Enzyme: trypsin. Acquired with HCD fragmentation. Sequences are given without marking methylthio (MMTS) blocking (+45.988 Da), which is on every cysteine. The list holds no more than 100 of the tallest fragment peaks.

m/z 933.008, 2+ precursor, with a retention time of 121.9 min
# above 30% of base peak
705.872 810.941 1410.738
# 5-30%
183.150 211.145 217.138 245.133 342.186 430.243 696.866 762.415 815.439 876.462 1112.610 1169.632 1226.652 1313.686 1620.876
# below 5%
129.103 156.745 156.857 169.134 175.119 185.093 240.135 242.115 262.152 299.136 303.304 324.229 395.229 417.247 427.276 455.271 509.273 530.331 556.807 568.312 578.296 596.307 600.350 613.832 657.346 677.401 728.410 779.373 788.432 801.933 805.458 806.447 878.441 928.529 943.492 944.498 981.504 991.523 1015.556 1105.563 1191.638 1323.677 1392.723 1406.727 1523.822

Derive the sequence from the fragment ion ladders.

The precursor at m/z 933.008 with charge 2+ has a neutral mass of 1864.001 Da.

Stepping through the y ions from the C-terminus, beginning from water plus a proton (19.018):
y1 175.119: +156.101 = R
y2 262.152: +87.033 = S
y4 430.243: +168.091 = a gap, perhaps A + P
y6 600.350: +170.107 = a gap, perhaps A + V, or G + L/I
y7 728.410: +128.060 = Q
y8 815.439: +87.029 = S
y9 928.529: +113.090 = L/I
y10 1015.556: +87.027 = S
y11 1112.610: +97.054 = P
y12 1169.632: +57.022 = G
y13 1226.652: +57.020 = G
y14 1313.686: +87.034 = S
y15 1410.738: +97.052 = P
y16 1523.822: +113.084 = L/I
y17 1620.876: +97.054 = P
Final y -> MH+: 244.13 = a gap, perhaps F + P, or L/I + M

b ladder from the N-terminus, baseline proton = 1.007:
b2 245.133: +244.126 = a gap, perhaps F + P, or L/I + M
b3 342.186: +97.053 = P
b4 455.271: +113.085 = L/I

These steps get as far as <244.126>PLPSGGPSLSQ<170.107><168.091>SR, leaving the gaps open. Leu and Ile weigh the same, so both are written L.

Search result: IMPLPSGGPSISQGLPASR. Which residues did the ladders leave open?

244.126 = IM (calculated 244.125)
170.107 = GL (calculated 170.106)
168.091 = PA (calculated 168.090)
The peptide's calculated mass is 1863.988 Da.

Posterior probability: 0.90
Fragment matches: 175.119 y1; 183.150 int. PL-CO; 185.093 int. PS; 211.145 int. PL; 217.138 a2; 242.115 int. PSG; 245.133 b2; 262.152 y2; 299.136 int. PSGG; 342.186 b3; 395.229 int. PLPS; 427.276 a4; 430.243 y4; 455.271 b4; 509.273 int. PLPSGG; 556.807 y11^2+; 600.350 y6; 613.832 y13^2+; 657.346 y14^2+; 696.866 y15-H2O^2+; 705.872 y15^2+; 728.410 y7; 762.415 y16^2+; 801.933 y17-H2O^2+; 810.941 y17^2+; 815.439 y8; 876.462 y18^2+; 928.529 y9; 1015.556 y10; 1112.610 y11; 1169.632 y12; 1226.652 y13; 1313.686 y14; 1392.723 y15-H2O; 1410.738 y15; 1523.822 y16; 1620.876 y17